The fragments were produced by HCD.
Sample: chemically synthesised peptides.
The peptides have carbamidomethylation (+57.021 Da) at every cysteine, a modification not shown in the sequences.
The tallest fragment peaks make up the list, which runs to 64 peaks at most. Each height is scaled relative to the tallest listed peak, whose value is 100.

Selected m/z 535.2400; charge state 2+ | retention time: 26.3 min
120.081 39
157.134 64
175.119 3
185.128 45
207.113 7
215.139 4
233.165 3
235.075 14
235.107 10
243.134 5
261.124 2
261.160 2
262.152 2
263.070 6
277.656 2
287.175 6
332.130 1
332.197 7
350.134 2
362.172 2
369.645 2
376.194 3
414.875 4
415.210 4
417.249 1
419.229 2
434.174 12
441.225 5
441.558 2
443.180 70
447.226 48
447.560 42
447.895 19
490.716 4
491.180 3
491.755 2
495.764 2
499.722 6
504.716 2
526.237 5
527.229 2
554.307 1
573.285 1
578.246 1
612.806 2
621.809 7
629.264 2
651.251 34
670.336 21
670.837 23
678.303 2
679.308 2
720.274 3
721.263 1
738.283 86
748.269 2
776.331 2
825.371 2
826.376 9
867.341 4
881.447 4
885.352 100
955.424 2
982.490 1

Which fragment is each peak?
175.119 → y1 +R
262.152 → y2 +S
376.194 → y3 +N
651.251 → y5 +DC
738.283 → y6 +S
369.645 → y6^2+
885.352 → y7 +F
443.180 → y7^2+
499.722 → y8^2+ +L
185.128 → b2 +AL
332.197 → b3 +F
419.229 → b4 +S
720.274 → y6-H2O
721.263 → y6-NH3
867.341 → y7-H2O
434.174 → y7-H2O^2+
490.716 → y8-H2O^2+
157.134 → a2
526.237 → precursor-H2O^2+
207.113 → internal-FS-CO
233.165 → internal-LF-CO
235.107 → internal-FS
261.160 → internal-LF
350.134 → internal-FSD
120.081 → imm F

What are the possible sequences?
ALFSDCNSR
Probability correct: 0.99
Close rivals: none

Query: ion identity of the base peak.
Ion y7 is the peak at m/z 885.352: the last 7 residues (FSDCNSR), charge 1+.

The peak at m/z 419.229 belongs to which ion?
m/z 419.229 is assigned as b4, that is, the first 4 residues (ALFS), charge 1+.